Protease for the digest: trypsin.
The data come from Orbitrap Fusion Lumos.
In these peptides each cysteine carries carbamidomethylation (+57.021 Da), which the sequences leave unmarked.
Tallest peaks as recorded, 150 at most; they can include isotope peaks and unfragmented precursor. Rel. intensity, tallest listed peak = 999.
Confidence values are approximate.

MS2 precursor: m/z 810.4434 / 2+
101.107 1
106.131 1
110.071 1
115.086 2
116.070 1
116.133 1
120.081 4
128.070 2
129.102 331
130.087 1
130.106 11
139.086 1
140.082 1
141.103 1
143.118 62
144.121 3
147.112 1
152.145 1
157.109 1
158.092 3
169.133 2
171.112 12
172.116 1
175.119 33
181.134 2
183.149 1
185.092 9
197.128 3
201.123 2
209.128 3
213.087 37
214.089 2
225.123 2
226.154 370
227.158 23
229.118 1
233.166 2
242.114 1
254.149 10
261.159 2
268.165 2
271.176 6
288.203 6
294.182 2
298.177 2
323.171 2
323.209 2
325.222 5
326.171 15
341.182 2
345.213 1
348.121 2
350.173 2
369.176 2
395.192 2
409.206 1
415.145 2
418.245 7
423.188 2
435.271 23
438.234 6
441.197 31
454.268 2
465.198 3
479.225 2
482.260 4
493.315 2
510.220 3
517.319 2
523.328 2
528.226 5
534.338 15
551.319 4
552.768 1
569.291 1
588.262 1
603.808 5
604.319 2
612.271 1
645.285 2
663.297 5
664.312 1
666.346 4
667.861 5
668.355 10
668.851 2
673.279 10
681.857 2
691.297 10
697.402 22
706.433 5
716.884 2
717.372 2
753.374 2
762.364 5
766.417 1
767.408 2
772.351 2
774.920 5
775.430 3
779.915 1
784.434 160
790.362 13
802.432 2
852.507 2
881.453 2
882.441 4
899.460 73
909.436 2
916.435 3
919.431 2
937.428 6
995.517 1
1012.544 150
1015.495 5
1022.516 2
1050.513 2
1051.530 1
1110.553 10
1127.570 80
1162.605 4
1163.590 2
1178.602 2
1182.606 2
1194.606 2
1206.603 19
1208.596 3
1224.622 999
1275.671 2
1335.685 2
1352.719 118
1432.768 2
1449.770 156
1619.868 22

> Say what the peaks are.
175.119 = y1, 288.203 = y2, 435.271 = y3, 534.338 = y4, 697.402 = y5, 784.434 = y6, 899.460 = y7, 1012.544 = y8, 1127.570 = y9, 1224.622 = y10, 1352.719 = y11, 1449.770 = y12, 774.920 = y13 2+, 171.112 = b2, 268.165 = b3, 493.315 = b5, 157.109 = y1-H2O, 158.092 = y1-NH3, 271.176 = y2-NH3, 418.245 = y3-NH3, 766.417 = y6-H2O, 767.408 = y6-NH3, 881.453 = y7-H2O, 882.441 = y7-NH3, 995.517 = y8-NH3, 1110.553 = y9-NH3, 1206.603 = y10-H2O, 603.808 = y10-H2O 2+, 1335.685 = y11-NH3, 667.861 = y11-H2O 2+, 668.355 = y11-NH3 2+, 143.118 = a2, 1619.868 = parent, 169.133 = int. VP-CO, 185.092 = int. PD-CO, 197.128 = int. VP, 201.123 = int. DL-CO, 213.087 = int. PD, 226.154 = int. PK, 229.118 = int. DL, 233.166 = int. FL-CO, 261.159 = int. FL, 323.209 = int. PKP, 325.222 = int. VPK, 326.171 = int. PDL, 341.182 = int. KPD, 350.173 = int. SYV, 438.234 = int. PKPD, 441.197 = int. PDLD, 454.268 = int. KPDL, 465.198 = int. DSYV, 528.226 = int. PDLDS, 551.319 = int. PKPDL, 666.346 = int. PKPDLD, 691.297 = int. PDLDSY, 101.107 = K immonium, 120.081 = F immonium, 144.121 = a2 iso1, 172.116 = b2 iso1, 214.089 = int. PD iso1, 227.158 = int. PK iso1, 668.851 = y11-NH3 2+ iso1

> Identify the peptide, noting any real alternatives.
* AVPKPDLDSYVFLR (99%)